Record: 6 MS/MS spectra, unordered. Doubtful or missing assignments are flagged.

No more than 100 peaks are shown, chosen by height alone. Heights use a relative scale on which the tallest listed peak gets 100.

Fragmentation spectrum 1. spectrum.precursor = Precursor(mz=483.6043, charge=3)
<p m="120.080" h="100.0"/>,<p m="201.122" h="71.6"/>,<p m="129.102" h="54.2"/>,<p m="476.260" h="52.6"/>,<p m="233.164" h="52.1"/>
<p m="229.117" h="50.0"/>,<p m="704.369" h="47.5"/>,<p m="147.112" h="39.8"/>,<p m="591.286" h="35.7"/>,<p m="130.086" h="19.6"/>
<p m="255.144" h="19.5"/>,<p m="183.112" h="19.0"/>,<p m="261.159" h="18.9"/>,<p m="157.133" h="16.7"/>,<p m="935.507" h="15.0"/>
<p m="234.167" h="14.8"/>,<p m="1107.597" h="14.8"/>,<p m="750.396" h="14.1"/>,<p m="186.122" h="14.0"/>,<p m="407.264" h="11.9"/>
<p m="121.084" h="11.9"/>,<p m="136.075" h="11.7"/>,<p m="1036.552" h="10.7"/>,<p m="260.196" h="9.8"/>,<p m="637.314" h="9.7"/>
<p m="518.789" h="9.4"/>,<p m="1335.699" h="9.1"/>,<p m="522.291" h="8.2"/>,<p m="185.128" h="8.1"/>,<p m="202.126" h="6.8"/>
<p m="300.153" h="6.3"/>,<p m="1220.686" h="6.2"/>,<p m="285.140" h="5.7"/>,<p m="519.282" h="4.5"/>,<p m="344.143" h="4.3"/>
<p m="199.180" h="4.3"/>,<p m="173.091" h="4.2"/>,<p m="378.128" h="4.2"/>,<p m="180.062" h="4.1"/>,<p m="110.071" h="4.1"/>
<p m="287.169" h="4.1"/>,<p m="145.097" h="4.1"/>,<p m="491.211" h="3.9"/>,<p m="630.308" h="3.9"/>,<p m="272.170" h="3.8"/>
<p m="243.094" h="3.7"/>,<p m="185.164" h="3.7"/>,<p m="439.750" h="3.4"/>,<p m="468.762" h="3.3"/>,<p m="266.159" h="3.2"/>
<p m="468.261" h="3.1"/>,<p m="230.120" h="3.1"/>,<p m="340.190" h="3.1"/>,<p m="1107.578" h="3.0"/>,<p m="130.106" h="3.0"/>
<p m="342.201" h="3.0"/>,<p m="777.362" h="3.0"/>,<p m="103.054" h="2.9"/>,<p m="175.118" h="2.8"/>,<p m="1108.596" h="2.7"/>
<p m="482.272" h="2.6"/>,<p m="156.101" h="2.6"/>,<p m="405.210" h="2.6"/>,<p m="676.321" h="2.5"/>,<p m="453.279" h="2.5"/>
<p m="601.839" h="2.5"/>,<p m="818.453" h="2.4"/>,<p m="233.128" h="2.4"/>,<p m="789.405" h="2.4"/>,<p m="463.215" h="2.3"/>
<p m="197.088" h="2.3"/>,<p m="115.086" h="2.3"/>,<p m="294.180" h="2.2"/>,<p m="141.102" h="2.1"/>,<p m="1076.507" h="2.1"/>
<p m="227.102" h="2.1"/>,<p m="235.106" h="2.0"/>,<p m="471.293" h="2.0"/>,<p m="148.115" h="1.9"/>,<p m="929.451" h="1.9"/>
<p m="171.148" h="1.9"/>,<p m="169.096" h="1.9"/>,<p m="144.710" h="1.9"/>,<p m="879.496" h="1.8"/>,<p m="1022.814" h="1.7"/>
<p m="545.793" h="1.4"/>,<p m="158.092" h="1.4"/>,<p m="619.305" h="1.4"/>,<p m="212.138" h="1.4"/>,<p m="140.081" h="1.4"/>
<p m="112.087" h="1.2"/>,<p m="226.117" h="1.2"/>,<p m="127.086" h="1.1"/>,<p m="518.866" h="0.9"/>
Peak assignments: y1 (147.112); y2 (260.196); y3 (407.264); y4 (522.291); y9 (1036.552); y9^2 (518.789); y10 (1107.597); y11 (1220.686); y12 (1335.699); b2 (229.117); b3 (342.201); y1-H2O (129.102); y1-NH3 (130.086); y10-NH3^2 (545.793); y11-H2O^2 (601.839); a2 (201.122); int. LA-CO (157.133); int. LA (185.128); int. GK (186.122); int. FL-CO (233.164); int. FL (261.159); int. N[+0.9840]LA (300.153); imm F (120.080); imm F M+1 (121.084); y1-H2O M+1 (130.106); y1 M+1 (148.115); a2 M+1 (202.126); b2 M+1 (230.120); int. FL-CO M+1 (234.167); y10 M+1 (1108.596)
ID: IN[+0.9840]LASGKIEDFLK
ID confidence: 0.98
Calculated monoisotopic mass: 1447.7922 Da
Error: -0.8 ppm
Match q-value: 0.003

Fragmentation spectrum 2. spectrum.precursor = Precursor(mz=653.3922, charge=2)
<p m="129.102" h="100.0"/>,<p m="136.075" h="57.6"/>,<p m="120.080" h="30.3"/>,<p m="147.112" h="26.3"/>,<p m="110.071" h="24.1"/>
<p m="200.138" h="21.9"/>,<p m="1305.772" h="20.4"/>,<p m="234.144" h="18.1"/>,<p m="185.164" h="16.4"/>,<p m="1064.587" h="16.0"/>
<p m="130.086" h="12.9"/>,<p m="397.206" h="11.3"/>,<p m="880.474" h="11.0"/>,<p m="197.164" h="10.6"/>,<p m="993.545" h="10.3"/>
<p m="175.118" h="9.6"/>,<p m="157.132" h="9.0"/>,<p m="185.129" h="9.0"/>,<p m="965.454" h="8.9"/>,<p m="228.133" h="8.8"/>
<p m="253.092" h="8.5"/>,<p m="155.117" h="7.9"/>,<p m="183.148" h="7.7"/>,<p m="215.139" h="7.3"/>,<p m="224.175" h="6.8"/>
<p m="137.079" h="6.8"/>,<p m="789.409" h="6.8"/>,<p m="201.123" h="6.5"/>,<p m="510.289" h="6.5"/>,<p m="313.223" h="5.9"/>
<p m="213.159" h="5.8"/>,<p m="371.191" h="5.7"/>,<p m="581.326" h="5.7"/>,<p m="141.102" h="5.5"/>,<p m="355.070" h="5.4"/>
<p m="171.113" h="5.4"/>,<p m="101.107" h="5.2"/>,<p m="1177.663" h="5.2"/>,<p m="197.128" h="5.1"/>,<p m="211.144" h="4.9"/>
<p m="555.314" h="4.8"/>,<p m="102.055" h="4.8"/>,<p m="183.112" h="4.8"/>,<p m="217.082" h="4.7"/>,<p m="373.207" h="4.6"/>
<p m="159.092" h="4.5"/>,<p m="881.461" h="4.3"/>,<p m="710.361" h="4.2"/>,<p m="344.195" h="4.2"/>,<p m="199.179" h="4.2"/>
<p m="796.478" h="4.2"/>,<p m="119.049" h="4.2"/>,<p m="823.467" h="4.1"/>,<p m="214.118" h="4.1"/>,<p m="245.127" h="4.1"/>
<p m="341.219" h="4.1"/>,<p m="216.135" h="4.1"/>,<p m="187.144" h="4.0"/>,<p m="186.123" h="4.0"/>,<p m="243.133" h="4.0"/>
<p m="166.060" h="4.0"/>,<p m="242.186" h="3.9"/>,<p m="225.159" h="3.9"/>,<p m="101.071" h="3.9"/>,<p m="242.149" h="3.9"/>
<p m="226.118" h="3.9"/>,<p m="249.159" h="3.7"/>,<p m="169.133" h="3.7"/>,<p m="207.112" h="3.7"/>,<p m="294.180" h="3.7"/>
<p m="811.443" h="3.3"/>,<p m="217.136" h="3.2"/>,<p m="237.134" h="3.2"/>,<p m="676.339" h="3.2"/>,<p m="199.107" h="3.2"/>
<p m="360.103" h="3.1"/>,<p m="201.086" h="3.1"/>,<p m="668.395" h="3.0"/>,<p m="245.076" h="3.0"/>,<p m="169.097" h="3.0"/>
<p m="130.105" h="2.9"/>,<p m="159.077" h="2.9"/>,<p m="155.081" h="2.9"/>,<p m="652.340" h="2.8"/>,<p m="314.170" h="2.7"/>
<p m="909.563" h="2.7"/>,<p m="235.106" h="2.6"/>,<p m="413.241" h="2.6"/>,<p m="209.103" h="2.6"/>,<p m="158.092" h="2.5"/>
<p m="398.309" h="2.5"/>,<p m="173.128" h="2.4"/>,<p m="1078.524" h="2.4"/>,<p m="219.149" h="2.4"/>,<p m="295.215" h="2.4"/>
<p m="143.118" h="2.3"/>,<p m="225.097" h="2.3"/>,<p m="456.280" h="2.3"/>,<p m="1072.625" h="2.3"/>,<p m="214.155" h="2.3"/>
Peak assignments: nothing assigned
ID: none found

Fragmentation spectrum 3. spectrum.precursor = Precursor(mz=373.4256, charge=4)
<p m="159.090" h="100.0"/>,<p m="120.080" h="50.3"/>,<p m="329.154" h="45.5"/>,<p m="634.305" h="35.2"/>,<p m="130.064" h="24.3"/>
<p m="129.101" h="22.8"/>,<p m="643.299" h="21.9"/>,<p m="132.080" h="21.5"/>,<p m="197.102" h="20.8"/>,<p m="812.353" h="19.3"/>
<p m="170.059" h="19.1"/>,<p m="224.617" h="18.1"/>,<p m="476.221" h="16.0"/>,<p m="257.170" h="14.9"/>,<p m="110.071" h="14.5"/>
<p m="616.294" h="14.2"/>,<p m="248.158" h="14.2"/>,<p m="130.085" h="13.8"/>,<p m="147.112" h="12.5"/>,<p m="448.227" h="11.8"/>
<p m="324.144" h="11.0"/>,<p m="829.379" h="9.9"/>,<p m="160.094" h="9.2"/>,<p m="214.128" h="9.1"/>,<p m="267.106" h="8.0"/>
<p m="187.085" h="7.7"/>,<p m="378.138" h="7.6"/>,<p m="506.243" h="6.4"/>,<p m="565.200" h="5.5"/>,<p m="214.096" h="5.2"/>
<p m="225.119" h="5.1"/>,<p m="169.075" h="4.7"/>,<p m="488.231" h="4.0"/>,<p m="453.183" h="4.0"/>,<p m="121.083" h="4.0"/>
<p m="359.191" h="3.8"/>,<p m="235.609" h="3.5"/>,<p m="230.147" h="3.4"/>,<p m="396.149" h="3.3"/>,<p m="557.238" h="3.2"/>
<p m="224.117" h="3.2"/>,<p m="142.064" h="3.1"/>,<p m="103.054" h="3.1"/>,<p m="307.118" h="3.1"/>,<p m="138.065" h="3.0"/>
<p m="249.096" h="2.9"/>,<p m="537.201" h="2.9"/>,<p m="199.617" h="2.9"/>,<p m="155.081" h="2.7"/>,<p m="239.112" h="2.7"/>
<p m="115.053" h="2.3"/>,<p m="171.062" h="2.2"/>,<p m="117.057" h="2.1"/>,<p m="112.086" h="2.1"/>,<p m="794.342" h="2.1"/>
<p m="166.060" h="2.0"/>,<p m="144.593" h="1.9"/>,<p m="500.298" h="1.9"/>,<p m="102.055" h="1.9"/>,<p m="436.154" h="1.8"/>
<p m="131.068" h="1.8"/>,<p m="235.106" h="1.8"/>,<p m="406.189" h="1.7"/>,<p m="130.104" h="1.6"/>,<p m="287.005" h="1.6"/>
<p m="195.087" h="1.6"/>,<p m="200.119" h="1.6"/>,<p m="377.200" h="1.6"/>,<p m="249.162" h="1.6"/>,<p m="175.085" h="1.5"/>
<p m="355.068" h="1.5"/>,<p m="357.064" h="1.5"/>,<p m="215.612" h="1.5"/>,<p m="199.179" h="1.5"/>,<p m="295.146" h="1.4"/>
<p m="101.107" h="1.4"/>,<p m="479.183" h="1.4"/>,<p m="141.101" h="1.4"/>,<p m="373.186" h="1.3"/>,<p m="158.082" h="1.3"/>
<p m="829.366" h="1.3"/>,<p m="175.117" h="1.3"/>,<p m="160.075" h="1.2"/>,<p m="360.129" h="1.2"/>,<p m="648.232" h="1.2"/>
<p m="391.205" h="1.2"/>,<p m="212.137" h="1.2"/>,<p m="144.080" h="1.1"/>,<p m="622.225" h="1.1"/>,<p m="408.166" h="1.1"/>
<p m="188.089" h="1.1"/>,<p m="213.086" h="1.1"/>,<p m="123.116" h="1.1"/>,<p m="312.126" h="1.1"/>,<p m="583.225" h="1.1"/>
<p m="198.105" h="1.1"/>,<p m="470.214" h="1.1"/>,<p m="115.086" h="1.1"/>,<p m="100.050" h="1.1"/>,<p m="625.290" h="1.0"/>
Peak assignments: y1 (147.112); y2 (248.158); y3 (377.200); y4 (506.243); y5 (643.299); y6 (829.379); b2 (214.128); b3 (329.154); b4 (476.221); y1-H2O (129.101); y1-NH3 (130.085); y2-H2O (230.147); y3-H2O (359.191); y4-H2O (488.231); y5-H2O (625.290); y6-NH3 (812.353); y6-H2O^2 (406.189); b2-NH3 (197.102); b3-NH3 (312.126); a4 (448.227); int. HE-CO (239.112); int. HE-H2O (249.096); int. HE (267.106); int. WH (324.144); int. HEE-H2O (378.138); int. HEE (396.149); int. WHE (453.183); imm K (101.107); imm E (102.055); imm H (110.071); imm R-NH3 (112.086); imm F (120.080); imm W (159.090); imm F M+1 (121.083); y1-H2O M+1 (130.104); imm W M+1 (160.094); b2-NH3 M+1 (198.105); y2 M+1 (249.162)
ID: GRDFWWHEETK
ID confidence: 0.99
Calculated monoisotopic mass: 1489.6739 Da
Error: -0.4 ppm
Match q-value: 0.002

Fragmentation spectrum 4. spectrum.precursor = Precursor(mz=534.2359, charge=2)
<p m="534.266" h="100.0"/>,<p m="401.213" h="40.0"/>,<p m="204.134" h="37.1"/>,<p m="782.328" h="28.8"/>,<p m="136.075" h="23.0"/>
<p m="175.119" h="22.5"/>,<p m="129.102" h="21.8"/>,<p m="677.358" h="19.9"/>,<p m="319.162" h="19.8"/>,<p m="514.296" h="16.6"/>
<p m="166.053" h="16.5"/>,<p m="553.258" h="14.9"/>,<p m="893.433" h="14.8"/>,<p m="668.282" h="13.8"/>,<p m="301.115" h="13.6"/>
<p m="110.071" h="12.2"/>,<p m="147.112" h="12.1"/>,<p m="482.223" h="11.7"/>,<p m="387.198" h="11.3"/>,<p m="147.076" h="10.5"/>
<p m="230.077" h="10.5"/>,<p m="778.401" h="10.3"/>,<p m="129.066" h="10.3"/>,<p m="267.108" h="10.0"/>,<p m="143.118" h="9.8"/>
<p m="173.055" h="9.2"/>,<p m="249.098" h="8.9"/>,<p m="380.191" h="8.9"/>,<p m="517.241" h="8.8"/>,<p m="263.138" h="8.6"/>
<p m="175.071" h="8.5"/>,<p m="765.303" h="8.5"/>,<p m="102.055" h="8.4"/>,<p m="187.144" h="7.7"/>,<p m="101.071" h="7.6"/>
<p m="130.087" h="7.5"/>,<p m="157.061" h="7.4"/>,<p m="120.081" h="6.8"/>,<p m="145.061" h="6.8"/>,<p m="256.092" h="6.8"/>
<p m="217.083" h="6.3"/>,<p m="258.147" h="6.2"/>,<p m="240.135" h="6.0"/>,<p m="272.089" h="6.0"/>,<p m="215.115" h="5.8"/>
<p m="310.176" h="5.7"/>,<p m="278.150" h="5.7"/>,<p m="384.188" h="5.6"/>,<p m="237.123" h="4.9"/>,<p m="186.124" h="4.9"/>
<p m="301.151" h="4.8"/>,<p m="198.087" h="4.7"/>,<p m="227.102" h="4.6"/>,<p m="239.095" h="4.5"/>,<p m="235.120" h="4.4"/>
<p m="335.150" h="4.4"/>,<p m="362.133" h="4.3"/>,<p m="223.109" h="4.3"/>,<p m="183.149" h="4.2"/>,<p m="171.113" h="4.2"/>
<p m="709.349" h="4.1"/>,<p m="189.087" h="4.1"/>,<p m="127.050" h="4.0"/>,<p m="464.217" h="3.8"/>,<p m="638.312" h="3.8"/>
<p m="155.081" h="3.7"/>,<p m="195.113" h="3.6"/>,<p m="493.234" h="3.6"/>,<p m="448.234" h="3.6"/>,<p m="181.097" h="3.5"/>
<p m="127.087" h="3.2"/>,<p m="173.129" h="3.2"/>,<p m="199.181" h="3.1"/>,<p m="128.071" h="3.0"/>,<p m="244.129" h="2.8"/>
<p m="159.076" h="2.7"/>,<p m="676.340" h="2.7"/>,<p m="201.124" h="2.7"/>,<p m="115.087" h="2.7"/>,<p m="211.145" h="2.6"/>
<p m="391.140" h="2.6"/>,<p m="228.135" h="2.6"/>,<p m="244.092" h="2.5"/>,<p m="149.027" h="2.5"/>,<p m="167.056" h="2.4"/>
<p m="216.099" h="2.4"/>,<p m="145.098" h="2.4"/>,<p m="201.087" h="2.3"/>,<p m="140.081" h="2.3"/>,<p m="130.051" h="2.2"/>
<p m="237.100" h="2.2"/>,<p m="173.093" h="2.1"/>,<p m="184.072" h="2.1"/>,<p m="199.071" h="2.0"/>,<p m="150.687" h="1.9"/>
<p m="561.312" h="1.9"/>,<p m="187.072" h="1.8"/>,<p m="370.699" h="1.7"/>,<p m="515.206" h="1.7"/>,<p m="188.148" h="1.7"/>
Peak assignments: y1 (175.119); y2 (335.150); y3 (448.234); y4 (561.312); y5 (676.340); b2 (244.092); a1 (101.071); a2 (216.099)
ID: QDM[+15.9949]DLIC[+57.0215]R selected as M+1
ID confidence: 0.70

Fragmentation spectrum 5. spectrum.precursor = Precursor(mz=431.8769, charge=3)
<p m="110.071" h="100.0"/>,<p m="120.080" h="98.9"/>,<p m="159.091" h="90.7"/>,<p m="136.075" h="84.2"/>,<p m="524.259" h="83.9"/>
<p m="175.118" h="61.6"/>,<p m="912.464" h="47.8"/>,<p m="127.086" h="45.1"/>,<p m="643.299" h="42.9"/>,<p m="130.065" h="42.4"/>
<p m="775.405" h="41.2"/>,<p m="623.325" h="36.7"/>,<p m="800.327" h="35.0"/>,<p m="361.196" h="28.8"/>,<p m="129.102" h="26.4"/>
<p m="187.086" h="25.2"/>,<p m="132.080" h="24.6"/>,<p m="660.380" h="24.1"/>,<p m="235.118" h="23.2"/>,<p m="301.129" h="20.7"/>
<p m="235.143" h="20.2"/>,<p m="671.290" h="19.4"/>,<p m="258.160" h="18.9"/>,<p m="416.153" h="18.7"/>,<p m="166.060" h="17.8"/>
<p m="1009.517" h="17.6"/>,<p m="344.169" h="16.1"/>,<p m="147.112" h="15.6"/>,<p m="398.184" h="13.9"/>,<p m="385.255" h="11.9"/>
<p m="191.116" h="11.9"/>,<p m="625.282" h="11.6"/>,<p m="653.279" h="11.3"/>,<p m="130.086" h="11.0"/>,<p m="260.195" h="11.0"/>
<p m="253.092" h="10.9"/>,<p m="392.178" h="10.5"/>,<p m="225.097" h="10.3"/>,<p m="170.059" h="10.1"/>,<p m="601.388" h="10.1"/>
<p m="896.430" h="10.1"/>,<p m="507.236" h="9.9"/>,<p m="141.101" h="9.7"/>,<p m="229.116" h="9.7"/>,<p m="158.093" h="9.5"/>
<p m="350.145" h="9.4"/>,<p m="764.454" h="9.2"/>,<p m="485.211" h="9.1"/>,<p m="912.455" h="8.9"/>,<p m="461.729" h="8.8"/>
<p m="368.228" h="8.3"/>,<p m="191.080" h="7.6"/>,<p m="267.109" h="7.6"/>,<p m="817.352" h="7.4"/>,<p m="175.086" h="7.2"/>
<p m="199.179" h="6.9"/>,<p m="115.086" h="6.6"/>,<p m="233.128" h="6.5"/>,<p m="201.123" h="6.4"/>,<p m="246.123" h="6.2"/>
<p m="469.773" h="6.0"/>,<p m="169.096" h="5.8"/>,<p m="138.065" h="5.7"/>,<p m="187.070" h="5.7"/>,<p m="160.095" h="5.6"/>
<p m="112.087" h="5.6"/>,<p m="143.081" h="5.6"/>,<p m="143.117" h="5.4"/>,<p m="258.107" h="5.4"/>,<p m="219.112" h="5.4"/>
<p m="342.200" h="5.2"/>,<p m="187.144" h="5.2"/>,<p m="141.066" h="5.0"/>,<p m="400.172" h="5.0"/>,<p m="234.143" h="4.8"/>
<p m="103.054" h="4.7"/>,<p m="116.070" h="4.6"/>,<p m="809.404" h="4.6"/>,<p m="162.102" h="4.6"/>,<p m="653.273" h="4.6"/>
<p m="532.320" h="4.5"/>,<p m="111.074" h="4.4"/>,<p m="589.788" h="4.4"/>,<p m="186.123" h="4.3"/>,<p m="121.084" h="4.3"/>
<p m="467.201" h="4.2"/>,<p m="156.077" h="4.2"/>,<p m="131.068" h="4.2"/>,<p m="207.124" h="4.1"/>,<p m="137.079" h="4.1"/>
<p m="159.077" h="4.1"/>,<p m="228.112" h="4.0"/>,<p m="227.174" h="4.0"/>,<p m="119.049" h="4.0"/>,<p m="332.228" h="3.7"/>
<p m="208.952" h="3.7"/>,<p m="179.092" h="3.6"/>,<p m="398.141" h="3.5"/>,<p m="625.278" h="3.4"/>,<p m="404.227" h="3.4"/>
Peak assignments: y1 (175.118); y2 (361.196); y3 (524.259); y4 (623.325); y5 (809.404); y6 (896.430); b3 (398.184); b4 (485.211); b5 (671.290); y1-NH3 (158.093); y2-NH3 (344.169); y3-NH3 (507.236); b4-H2O (467.201); b5-H2O (653.279); a2 (233.128); a5 (643.299); imm H (110.071); imm R-NH3 (112.087); imm Y (136.075); imm W (159.091); imm H M+1 (111.074); imm Y M+1 (137.079); imm W M+1 (160.095)
ID: PYHSWVYWR
ID confidence: 0.98
Calculated monoisotopic mass: 1292.6091 Da
Error: -0.2 ppm
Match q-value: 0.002

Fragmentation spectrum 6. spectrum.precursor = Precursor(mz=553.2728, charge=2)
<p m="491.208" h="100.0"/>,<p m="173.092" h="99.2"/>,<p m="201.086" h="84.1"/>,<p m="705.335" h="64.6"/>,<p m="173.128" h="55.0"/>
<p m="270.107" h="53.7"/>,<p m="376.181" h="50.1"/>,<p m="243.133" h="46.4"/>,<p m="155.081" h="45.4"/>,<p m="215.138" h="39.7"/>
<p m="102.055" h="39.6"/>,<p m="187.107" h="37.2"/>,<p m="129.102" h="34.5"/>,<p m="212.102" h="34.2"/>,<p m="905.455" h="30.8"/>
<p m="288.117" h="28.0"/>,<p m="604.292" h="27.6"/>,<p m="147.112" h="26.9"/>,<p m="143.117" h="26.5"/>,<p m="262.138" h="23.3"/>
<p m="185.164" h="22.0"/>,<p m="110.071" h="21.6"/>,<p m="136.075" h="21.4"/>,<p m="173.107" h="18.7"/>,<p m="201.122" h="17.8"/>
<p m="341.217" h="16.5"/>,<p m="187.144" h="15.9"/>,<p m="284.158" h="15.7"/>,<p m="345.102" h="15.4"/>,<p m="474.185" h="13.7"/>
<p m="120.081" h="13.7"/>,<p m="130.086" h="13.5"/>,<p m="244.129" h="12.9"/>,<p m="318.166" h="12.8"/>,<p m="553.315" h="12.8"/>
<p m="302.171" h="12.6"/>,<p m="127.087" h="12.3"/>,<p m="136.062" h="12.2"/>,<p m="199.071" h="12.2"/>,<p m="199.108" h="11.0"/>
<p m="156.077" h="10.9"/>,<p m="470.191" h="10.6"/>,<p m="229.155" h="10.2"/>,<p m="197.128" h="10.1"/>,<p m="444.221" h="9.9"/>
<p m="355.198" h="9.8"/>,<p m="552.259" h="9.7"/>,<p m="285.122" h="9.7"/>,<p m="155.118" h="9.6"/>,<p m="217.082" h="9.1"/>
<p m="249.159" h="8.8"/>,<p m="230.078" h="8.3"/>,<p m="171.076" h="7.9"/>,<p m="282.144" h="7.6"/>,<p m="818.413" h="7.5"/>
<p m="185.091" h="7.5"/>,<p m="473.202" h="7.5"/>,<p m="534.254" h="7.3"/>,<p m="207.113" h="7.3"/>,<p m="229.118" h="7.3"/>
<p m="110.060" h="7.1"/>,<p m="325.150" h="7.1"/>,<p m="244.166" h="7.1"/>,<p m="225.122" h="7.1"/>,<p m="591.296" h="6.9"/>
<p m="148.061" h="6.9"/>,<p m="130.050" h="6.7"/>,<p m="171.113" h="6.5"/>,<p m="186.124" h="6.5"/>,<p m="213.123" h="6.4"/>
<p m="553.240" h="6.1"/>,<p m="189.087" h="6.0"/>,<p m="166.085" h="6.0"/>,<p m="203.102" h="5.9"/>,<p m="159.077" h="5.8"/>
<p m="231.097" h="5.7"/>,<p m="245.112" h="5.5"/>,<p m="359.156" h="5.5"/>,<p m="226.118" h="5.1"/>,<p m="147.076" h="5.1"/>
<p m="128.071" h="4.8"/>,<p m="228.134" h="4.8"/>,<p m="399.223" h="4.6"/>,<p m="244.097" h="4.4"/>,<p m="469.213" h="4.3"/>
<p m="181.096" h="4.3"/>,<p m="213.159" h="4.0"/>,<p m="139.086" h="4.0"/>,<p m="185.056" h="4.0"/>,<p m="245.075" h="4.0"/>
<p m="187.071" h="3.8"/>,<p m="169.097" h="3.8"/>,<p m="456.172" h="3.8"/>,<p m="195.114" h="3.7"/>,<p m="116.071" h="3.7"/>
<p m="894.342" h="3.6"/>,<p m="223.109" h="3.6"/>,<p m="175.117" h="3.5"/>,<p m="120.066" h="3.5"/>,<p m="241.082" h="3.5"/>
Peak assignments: y1 (147.112); y2 (262.138); y3 (376.181); y4 (491.208); y5 (604.292); y6 (705.335); y7 (818.413); y8 (905.455); b2 (201.086); b3 (288.117); y1-H2O (129.102); y1-NH3 (130.086); y2-H2O (244.129); y2-NH3 (245.112); y3-NH3 (359.156); y4-H2O (473.202); y4-NH3 (474.185); y8-H2O^2 (444.221); b3-H2O (270.107); a2 (173.092); int. SI-CO (173.128); int. IT-CO (187.144); int. ES-CO (189.087); int. IT-H2O (197.128); int. ES-H2O (199.071); int. SI (201.122); int. IT (215.138); int. ES (217.082); int. IN[+0.9840] (229.118); int. N[+0.9840]N (230.078); int. SIT-H2O (284.158); int. SIT (302.171); int. N[+0.9840]ND (345.102); imm E (102.055)
ID: AESITIN[+0.9840]NDK
ID confidence: 0.95
Calculated monoisotopic mass: 1104.5299 Da
Error: +1.1 ppm
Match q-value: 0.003

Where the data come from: Sample: Saccharomycopsis capsularis. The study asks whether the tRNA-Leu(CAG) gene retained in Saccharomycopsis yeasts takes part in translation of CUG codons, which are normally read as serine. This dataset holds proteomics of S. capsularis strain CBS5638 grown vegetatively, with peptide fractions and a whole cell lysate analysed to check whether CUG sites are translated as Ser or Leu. The peptides come from proteins digested with trypsin. Spectra were acquired on Q Exactive. Peaks come from MaxQuant's processed lists, in which most multiply charged fragments are given as 1+.